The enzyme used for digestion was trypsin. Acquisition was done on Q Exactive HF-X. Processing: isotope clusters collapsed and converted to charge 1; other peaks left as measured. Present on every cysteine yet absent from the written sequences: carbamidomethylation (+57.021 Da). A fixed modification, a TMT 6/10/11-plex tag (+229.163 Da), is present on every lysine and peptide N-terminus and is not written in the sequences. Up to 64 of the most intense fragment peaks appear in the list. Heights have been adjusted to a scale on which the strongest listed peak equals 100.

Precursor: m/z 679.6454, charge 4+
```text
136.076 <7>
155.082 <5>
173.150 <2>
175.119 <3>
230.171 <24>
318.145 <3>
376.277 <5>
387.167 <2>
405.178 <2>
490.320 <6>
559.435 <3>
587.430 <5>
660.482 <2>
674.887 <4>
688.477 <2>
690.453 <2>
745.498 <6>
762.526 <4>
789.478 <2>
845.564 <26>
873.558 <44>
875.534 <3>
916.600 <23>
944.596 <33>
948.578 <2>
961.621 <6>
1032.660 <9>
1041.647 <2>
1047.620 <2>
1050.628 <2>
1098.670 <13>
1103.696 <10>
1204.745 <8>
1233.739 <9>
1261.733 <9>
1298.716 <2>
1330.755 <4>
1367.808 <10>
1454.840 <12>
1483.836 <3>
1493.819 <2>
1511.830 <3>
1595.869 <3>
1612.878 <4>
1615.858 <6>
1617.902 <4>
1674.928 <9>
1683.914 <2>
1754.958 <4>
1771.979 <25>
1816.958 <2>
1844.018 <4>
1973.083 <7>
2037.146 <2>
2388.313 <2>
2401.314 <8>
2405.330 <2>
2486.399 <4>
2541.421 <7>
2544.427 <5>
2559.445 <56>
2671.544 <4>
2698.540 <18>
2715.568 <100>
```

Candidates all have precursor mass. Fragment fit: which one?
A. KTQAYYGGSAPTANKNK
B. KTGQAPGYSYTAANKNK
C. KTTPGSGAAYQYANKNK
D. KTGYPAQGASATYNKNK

The answer is KTGQAPGYSYTAANKNK, option B.

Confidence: 99%
Peaks accounted for: 136.076 (immonium Y), 155.082 (internal PG), 230.171 (intact tag), 318.145 (internal PGY), 376.277 (y1), 405.178 (internal PGYS), 490.320 (y2), 559.435 (a1), 587.430 (b1), 660.482 (a2), 674.887 (b9^2+), 688.477 (b2), 745.498 (b3), 845.564 (a4), 873.558 (b4), 916.600 (a5), 944.596 (b5), 961.621 (y4), 1032.660 (y5), 1041.647 (b6), 1098.670 (b7), 1103.696 (y6), 1204.745 (y7), 1233.739 (a8), 1261.733 (b8), 1330.755 (b9-18), 1367.808 (y8), 1454.840 (y9), 1483.836 (a10), 1493.819 (b10-18), 1511.830 (b10), 1612.878 (b11), 1617.902 (y10), 1674.928 (y11), 1683.914 (b12), 1754.958 (b13), 1771.979 (y12), 2715.568 (parent)